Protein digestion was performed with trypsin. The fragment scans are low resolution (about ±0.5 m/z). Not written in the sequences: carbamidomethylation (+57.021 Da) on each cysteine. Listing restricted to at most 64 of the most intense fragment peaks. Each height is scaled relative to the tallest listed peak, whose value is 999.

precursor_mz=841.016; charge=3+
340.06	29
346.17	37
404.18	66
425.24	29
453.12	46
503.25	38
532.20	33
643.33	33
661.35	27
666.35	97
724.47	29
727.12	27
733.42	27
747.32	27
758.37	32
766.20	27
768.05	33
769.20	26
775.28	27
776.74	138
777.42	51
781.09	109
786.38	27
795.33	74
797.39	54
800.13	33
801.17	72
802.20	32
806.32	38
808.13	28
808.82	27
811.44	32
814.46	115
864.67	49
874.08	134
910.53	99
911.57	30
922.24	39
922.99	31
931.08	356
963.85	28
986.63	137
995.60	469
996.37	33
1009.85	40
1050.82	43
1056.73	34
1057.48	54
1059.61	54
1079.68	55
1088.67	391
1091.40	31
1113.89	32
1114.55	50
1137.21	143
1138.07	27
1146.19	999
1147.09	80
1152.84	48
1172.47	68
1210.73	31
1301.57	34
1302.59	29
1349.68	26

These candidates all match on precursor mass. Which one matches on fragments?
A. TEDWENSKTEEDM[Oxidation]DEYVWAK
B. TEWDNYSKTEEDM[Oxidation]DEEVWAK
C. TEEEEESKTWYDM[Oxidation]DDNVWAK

A fits best. b and y ions with a match: 25 for A, 11 for B and 9 for C.

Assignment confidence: almost certain, 99%
Explained peaks: {"404.18": "y3", "503.25": "y4", "666.35": "y5", "795.33": "y6", "910.53": "y7", "1057.48": "y8", "1172.47": "y9", "1301.57": "y10", "874.08": "y14^2+", "931.08": "y15^2+", "995.60": "y16^2+", "1088.67": "y17^2+", "1146.19": "y18^2+", "1210.73": "y19^2+", "346.17": "b3", "532.20": "b4", "661.35": "b5", "775.28": "b6", "1091.40": "b9", "1349.68": "b11", "806.32": "b13^2+", "1009.85": "b16^2+", "777.42": "y6-18", "986.63": "y16-18^2+", "1137.21": "y18-18^2+", "747.32": "a6", "911.57": "y7 M+1", "1302.59": "y10 M+1"}